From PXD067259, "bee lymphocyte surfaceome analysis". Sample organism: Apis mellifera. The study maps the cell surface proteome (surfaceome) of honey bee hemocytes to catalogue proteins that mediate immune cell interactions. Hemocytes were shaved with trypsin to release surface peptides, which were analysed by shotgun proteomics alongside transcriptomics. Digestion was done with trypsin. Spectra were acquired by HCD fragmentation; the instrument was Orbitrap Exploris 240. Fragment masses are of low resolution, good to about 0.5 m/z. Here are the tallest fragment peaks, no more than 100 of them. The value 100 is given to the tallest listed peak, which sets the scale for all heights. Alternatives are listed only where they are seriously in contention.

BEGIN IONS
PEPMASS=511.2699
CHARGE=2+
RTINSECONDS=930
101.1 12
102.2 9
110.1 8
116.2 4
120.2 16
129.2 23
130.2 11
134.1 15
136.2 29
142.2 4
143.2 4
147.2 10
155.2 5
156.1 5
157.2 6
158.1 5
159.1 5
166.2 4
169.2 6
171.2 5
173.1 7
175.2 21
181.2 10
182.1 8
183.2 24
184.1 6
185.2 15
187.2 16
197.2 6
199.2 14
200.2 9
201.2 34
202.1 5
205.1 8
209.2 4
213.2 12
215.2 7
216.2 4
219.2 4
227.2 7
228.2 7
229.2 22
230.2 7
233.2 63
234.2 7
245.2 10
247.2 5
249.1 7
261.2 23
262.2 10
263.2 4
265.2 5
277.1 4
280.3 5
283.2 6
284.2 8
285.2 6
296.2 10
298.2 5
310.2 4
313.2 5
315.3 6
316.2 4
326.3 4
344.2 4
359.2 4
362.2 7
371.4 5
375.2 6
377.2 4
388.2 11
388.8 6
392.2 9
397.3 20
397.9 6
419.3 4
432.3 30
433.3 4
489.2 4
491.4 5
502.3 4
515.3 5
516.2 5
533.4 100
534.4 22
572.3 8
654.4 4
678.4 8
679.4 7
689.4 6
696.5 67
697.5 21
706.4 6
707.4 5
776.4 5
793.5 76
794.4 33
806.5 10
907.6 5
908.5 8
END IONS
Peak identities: {"y5": 533.4, "y7": 793.5, "y6": 696.5, "a2": 201.2, "y7 iso1": 794.4, "y4": 432.3, "immonium Y": 136.2, "y5 iso1": 534.4, "b2": 229.2, "y1": 175.2, "y6 iso1": 697.5, "y7²⁺": 397.3, "y2": 262.2, "y2-NH3": 245.2, "y6-H2O": 678.4, "y8": 908.5, "b5-H2O": 572.3, "y1-H2O": 157.2, "a3": 298.2, "y7-NH3": 776.4, "y4 iso1": 433.3, "b3": 326.3, "b4": 489.2}
Hits:
1) IDPYTGISR [0.99]
Intensity explained: 46%; Measured neutral mass: 1020.525 Da; Stretches of unproven order: G6-I7